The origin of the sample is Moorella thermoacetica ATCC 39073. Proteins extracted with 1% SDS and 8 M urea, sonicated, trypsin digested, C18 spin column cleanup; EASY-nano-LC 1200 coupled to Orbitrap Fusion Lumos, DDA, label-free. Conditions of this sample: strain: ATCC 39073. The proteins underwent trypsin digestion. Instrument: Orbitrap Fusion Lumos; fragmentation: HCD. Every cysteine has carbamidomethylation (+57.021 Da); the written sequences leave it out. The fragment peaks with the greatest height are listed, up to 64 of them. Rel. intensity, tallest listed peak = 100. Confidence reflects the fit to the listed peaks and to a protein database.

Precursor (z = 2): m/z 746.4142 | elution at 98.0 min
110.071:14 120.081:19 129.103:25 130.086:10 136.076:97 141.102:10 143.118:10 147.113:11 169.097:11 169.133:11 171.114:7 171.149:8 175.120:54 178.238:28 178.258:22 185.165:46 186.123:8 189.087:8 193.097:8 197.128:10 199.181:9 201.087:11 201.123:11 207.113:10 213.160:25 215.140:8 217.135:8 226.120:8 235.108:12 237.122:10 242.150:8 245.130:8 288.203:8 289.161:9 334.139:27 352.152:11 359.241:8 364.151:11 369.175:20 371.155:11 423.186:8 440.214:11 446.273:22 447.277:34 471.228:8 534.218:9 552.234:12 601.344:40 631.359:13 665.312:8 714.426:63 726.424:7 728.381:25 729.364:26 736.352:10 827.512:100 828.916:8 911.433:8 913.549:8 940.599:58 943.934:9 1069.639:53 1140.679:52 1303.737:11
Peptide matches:
1. TSYAEILLNQAIR: 99%
Modifications: none | Matched intensity: 54% | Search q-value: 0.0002 | Precursor neutral mass: 1490.814 Da | Peptide ends: one end was not made by the enzyme
Peak labels: y1 at 175.120, y2 at 288.203, y3 at 359.241, y5 at 601.344, y6 at 714.426, y7 at 827.512, y8 at 940.599, y9 at 1069.639, y10 at 1140.679, y11 at 1303.737, b2 at 189.087, b3 at 352.152, b4 at 423.186, b5 at 552.234, b6 at 665.312, b3-H2O at 334.139, b5-H2O at 534.218, AE internal at 201.087, YA-CO internal at 207.113, YA internal at 235.108, YAE internal at 364.151, immonium Y at 136.076